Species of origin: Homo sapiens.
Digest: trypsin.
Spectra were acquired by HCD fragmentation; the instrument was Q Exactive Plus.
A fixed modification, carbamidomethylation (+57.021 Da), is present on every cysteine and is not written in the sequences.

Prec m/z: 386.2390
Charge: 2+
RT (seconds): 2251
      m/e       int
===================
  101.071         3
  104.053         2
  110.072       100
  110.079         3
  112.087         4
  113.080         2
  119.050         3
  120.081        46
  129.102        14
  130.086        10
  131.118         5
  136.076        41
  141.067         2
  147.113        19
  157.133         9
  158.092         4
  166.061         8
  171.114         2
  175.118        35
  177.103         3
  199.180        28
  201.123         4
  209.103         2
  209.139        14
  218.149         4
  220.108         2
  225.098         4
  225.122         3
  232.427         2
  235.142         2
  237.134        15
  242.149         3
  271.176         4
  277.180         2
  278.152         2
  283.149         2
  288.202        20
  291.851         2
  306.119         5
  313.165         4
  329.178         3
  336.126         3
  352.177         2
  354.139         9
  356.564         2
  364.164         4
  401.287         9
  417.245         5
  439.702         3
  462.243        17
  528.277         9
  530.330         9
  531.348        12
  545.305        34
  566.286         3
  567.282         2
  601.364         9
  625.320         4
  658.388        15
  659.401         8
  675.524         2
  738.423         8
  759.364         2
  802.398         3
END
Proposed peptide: LGAELIR, 35%; alternatively IGAELLR, 30%; alternatively IGAELIR, 30%
Peak annotations for the first candidate: 112.087: immonium R-NH3, 158.092: y(1)-NH3, 171.114: b(2), 175.118: y(1), 242.149: b(3), 271.176: y(2)-NH3, 288.202: y(2), 401.287: y(3), 530.330: y(4), 601.364: y(5), 658.388: y(6)